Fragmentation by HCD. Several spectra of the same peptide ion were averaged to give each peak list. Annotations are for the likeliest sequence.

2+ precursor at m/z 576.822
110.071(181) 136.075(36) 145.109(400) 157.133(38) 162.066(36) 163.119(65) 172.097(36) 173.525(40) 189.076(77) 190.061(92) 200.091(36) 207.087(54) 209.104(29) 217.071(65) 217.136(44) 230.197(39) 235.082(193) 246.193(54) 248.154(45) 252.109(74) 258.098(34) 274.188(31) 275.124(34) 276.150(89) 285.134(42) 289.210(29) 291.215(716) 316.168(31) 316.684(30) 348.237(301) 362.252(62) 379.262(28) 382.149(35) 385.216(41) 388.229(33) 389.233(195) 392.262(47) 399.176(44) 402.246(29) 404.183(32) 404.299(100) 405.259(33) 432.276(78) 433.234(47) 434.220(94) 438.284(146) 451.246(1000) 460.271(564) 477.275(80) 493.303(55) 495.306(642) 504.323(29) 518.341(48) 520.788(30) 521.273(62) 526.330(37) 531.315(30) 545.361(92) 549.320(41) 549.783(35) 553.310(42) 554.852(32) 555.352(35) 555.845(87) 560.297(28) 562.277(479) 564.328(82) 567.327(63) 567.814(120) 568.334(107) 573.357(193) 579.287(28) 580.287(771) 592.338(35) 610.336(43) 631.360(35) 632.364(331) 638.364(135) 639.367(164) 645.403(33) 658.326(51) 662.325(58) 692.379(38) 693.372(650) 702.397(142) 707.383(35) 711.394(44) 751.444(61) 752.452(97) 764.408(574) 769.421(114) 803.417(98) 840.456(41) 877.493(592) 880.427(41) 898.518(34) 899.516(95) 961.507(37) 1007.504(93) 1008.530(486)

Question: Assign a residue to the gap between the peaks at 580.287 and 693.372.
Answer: The residue mass of leucine or isoleucine (L/I) is 113.084, which matches the gap of 113.085.

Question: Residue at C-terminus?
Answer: Residue: lysine (K).

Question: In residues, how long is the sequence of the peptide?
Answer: 7 residues long.

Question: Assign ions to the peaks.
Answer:
| m/z | ion |
|---|---|
| 291.215 | y1 |
| 451.246 | y2 |
| 580.287 | y3 |
| 693.372 | y4 |
| 764.408 | y5 |
| 877.493 | y6 |
| 276.150 | b1 |
| 389.233 | b2 |
| 460.271 | b3 |
| 573.357 | b4 |
| 702.397 | b5 |
| 274.188 | y1-NH3 |
| 433.234 | y2-H2O |
| 434.220 | y2-NH3 |
| 562.277 | y3-H2O |
| 248.154 | a1 |
| 432.276 | a3 |
| 545.361 | a4 |
| 567.814 | p-H2O(2+) |
| 145.109 | cleaved tag |

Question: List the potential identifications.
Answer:
1) [iTRAQ4plex]-MLAIEC[Carbamidomethyl]K[iTRAQ4plex] [high]

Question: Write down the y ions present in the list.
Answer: y1, y2, y3, y4, y5 and y6.